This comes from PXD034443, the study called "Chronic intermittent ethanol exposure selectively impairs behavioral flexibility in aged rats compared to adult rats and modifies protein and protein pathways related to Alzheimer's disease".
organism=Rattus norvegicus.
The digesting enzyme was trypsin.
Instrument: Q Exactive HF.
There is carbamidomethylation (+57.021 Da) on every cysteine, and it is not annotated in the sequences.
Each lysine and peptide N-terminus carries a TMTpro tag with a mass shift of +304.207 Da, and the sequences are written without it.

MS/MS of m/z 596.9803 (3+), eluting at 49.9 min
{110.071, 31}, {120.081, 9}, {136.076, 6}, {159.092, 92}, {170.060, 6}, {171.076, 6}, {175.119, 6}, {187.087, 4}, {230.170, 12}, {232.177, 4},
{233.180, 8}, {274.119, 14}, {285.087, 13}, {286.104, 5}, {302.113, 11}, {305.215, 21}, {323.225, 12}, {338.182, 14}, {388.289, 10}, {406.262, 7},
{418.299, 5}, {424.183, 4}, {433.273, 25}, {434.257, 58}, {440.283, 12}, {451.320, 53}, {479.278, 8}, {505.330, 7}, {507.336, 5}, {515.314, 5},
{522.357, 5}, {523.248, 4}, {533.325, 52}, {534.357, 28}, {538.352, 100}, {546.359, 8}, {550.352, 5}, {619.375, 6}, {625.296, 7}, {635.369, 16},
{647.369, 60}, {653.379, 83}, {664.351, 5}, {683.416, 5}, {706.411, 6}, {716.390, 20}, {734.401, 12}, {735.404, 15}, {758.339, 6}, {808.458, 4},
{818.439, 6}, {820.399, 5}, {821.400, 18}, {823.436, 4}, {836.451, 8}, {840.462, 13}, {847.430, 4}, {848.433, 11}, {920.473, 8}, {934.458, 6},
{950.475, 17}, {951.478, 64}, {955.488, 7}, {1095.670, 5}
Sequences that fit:
- EVNSTDWDSK (near certain, 99%)
Chemical formula: C65[13C]14H123N15[15N]4O27; Matched intensity: 59%; Bonds covered: 8 of 9; Order taken from the database: T5-D6
Peak annotations:
imm. W	159.092
int(DW-CO)	274.119
int(DW)	302.113
cleaved tag	305.215
a1	406.262
b1	434.257
y1	451.320
a2	505.330
b2-H2O	515.314
b2	533.325
y2	538.352
a3	619.375
y3-H2O	635.369
b3	647.369
y3	653.379
a4	706.411
b4-H2O	716.390
b4	734.401
b6	950.475